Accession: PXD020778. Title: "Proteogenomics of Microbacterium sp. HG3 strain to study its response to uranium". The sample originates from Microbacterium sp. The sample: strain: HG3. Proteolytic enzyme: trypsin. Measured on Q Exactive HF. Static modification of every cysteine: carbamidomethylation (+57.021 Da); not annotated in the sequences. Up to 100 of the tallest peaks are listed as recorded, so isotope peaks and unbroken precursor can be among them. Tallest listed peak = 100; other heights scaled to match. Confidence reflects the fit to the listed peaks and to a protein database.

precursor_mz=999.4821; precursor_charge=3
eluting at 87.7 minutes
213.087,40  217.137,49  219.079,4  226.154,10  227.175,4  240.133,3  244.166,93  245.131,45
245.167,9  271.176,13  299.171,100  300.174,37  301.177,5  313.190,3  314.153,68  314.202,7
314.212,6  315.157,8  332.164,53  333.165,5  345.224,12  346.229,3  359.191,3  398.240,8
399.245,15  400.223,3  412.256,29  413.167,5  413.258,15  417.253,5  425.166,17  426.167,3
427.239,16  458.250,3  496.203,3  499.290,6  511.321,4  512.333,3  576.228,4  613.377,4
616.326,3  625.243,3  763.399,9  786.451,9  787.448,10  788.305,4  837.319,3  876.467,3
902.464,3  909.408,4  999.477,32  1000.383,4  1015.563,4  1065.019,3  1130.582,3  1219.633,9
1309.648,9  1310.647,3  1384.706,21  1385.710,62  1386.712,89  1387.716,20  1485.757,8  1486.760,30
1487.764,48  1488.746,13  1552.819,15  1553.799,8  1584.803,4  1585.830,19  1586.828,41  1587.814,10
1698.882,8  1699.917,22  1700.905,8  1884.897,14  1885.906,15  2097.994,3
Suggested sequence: IMSLPDPDPGEEYPHVNTQIFGTVDPK (prob. 90%)
Mods: none
Chemical formula: C134H202N32O44S
Bond coverage: 8 of 26
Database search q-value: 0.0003
Assignments:
217.137 → a2
226.154 → y2-18
244.166 → y2
245.131 → b2
245.167 → y2+i
314.153 → b3-18
315.157 → b3-18+i
332.164 → b3
333.165 → b3+i
359.191 → y3
413.167 → internal-PGEE
425.166 → internal-PDPD
426.167 → internal-PDPD+i
427.239 → b4-18
496.203 → internal-PDPGE
576.228 → internal-PGEEY
616.326 → y6
625.243 → internal-PDPGEE
763.399 → y7
999.477 → precursor^3
1219.633 → y11
1552.819 → y14
Apparently also in the isolation window: NAIIVTPSADLDLAAADVAR, 2+, precursor 998.54. Ions: b3 299.171, y3 345.224, b4 412.256, b5 511.321, y8 786.451, y14 1384.706, y15 1485.757